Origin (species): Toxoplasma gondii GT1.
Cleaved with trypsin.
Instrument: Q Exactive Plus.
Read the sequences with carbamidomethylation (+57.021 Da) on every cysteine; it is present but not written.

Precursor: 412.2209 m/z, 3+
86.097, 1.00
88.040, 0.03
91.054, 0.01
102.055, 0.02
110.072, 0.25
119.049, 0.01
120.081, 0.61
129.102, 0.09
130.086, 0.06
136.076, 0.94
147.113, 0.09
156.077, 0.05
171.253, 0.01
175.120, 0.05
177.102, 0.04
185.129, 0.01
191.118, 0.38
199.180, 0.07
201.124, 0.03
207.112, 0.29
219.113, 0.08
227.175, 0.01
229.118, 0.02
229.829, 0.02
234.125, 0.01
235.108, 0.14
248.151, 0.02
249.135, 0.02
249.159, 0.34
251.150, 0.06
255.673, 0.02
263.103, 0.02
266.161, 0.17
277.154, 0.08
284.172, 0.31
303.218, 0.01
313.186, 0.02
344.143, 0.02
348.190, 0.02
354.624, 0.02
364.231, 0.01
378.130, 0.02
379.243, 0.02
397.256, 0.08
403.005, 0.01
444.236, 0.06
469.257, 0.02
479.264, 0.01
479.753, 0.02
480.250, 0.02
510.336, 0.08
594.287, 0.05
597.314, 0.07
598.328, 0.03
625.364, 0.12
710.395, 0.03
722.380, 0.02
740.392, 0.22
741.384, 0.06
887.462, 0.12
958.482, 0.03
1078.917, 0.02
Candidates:
  LYAFDDLIHK [very strong]
PTMs: none
Elemental formula: C59H87N13O16
Precursor mass error: +1.2 ppm
Intensity explained: 91%
Bond coverage: 8 of 9
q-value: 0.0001
Species: Toxoplasma gondii
Neutral mass: 1233.641 Da
Ions assigned: immonium L/I (86.097); immonium D (88.040); immonium H (110.072); immonium F (120.081); y1-H2O (129.102); y1-NH3 (130.086); immonium Y (136.076); y1 (147.113); int(AF-CO) (191.118); int(LI-CO) (199.180); int(DL-CO) (201.124); int(YA-CO) (207.112); int(AF) (219.113); int(LI) (227.175); int(DL) (229.118); int(YA) (235.108); a2 (249.159); int(IH) (251.150); y4²⁺ (255.673); int(FD) (263.103); y2-H2O (266.161); b2 (277.154); y2 (284.172); y5²⁺ (313.186); int(DDL) (344.143); b3 (348.190); int(LIH) (364.231); int(FDD) (378.130); y3-H2O (379.243); y3 (397.256); y7²⁺ (444.236); int(DLIH) (479.264); y8²⁺ (479.753); y8²⁺ M+1 (480.250); y4 (510.336); y5 (625.364); y6-H2O (722.380); y6 (740.392); y7 (887.462)